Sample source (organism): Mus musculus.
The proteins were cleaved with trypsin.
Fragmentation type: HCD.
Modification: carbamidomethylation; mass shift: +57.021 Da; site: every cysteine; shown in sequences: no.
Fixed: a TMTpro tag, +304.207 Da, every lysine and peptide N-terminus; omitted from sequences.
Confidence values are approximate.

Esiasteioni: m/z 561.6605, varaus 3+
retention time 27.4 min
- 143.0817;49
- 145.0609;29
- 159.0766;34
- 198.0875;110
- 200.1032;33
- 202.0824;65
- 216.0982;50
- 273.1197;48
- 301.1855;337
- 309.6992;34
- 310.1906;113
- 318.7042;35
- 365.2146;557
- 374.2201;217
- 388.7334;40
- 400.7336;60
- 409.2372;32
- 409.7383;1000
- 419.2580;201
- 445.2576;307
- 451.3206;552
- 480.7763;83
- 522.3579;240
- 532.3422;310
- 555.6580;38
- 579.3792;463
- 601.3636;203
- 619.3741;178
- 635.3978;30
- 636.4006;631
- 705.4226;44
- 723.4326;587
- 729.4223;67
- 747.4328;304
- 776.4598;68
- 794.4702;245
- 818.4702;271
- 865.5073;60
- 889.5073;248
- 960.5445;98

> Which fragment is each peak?
y1 at 451.3206 | y2 at 522.3579 | y3 at 579.3792 | y4 at 636.4006 | y4^2 at 318.7042 | y5 at 723.4326 | y6 at 794.4702 | y7 at 865.5073 | b1 at 419.2580 | b2 at 532.3422 | b3 at 619.3741 | b4 at 747.4328 | b5 at 818.4702 | b6 at 889.5073 | b7 at 960.5445 | y4-17^2 at 310.1906 | y5-18 at 705.4226 | y6-18 at 776.4598 | y6-18^2 at 388.7334 | b3-18 at 601.3636 | b4-18 at 729.4223 | precursor-18^3 at 555.6580 | int. AA at 143.0817 | int. SG at 145.0609 | int. AS at 159.0766 | int. SQ-18 at 198.0875 | int. QA at 200.1032 | int. SGG at 202.0824 | int. SQ at 216.0982 | int. ASGG at 273.1197

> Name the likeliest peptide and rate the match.
NISQAAASGGAK
Probability correct: 0.99

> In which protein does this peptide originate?
Cytoplasmic dynein 1 heavy chain 1 (Dync1h1, Q9JHU4), residues 4489 to 4500.

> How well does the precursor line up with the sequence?
The deviation from the calculated m/z of 561.6609 is -0.7 ppm.

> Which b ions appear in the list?
b1, b2, b3, b4, b5, b6 and b7.